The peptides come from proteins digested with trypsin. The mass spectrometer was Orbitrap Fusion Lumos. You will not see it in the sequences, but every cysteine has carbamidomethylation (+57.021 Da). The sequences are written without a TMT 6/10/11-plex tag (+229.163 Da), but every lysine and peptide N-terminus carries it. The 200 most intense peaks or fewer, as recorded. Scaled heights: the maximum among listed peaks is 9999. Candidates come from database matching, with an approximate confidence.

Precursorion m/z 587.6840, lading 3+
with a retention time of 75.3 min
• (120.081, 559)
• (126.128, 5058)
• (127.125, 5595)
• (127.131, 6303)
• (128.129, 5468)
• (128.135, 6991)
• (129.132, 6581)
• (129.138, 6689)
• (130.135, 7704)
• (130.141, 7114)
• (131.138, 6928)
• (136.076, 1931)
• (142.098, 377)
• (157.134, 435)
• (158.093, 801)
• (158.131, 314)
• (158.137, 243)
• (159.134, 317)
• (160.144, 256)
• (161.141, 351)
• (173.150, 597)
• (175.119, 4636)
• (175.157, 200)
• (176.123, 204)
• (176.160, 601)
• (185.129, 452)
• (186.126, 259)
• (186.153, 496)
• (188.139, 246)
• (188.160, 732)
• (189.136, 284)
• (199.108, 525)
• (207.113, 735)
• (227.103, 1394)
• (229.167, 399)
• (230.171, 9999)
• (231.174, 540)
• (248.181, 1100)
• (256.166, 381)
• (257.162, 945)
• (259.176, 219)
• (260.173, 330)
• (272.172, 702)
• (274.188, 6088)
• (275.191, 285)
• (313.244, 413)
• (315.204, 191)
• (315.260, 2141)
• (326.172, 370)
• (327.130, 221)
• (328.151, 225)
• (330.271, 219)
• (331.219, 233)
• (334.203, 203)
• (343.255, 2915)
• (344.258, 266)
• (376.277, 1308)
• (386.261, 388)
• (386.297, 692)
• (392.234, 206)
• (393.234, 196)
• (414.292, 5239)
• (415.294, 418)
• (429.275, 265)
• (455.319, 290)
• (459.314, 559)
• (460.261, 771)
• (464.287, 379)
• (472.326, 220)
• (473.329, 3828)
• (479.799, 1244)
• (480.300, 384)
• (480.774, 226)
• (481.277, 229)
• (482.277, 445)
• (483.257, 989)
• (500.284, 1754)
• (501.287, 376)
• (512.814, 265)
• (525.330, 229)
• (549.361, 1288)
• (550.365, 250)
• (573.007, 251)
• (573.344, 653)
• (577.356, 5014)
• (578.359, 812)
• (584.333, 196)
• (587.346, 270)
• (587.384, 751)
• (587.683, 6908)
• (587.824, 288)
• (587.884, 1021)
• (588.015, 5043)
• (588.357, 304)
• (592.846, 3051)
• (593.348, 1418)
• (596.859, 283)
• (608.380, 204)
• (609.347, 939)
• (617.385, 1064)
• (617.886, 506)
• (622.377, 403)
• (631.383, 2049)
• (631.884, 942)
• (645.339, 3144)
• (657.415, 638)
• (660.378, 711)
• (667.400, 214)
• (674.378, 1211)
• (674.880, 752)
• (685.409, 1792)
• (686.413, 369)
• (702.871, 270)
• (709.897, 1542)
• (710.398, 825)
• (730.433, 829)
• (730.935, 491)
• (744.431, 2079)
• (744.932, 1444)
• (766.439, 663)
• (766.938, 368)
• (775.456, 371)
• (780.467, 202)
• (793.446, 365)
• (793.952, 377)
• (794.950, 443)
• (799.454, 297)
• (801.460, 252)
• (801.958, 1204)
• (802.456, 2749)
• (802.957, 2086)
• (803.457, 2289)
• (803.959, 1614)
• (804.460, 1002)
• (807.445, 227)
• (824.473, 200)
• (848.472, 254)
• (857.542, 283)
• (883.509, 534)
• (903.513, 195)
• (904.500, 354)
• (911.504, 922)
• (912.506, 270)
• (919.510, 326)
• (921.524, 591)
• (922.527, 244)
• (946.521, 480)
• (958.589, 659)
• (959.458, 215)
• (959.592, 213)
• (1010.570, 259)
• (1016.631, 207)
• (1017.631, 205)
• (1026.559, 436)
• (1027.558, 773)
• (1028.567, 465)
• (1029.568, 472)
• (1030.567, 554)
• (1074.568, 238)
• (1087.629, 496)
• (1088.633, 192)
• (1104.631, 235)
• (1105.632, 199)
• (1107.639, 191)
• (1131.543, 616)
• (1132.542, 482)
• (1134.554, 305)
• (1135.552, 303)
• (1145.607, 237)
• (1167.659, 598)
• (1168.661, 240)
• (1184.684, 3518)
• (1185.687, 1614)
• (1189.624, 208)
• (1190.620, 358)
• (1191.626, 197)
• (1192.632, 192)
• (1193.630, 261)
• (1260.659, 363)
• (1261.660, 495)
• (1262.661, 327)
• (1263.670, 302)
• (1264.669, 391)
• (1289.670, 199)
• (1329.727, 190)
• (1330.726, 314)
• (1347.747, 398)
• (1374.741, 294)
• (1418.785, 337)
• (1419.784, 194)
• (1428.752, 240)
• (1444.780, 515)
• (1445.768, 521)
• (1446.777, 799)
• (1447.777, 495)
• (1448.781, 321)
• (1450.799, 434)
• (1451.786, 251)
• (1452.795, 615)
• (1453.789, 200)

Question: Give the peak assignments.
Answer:
175.119	y1
274.188	y2
500.284	y4
857.542	y5
429.275	y5++
958.589	y6
479.799	y6++
1087.629	y7
1184.684	y8
592.846	y8++
1347.747	y9
674.378	y9++
1418.785	y10
709.897	y10++
343.255	b1
414.292	b2
577.356	b3
904.500	b6
631.383	b7++
744.431	b9++
158.093	y1-NH3
257.162	y2-NH3
482.277	y4-H2O
483.257	y4-NH3
1167.659	y8-NH3
584.333	y8-NH3++
1329.727	y9-H2O
1330.726	y9-NH3
622.377	b7-H2O++
315.260	a1
386.297	a2
549.361	a3
587.683	precursor+++
199.108	internal PE-CO
227.103	internal PE
326.172	internal PEV
328.151	internal PET
455.319	internal KP
459.314	internal TK
685.409	internal PETK
911.504	internal PETKPE
136.076	Y immonium
230.171	tag ion
126.128	reporter
127.125	reporter
127.131	reporter
128.129	reporter
128.135	reporter
129.132	reporter
129.138	reporter
130.135	reporter
130.141	reporter
131.138	reporter
176.123	y1 iso1
231.174	tag ion iso1
275.191	y2 iso1
344.258	b1 iso1
415.294	b2 iso1
480.300	y6++ iso1
501.287	y4 iso1
550.365	a3 iso1
578.359	b3 iso1
588.015	precursor+++ iso1
593.348	y8++ iso1
631.884	b7++ iso1
674.880	y9++ iso1
686.413	internal PETK iso1
710.398	y10++ iso1
744.932	b9++ iso1
912.506	internal PETKPE iso1
959.592	y6 iso1
1088.633	y7 iso1
1168.661	y8-NH3 iso1
1185.687	y8 iso1
1419.784	y10 iso1

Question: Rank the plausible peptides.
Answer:
#1 LAYPETKPEVR - 0.99
Further peaks fit a co-eluting peptide: TEISFRPNDPK, charge 3, m/z 588.00; its peaks: y1 376.277, b2 460.261, y2 473.329, b3 573.344, y3 588.357, b4 660.378, y5 799.454, b5 807.445, b9 1289.670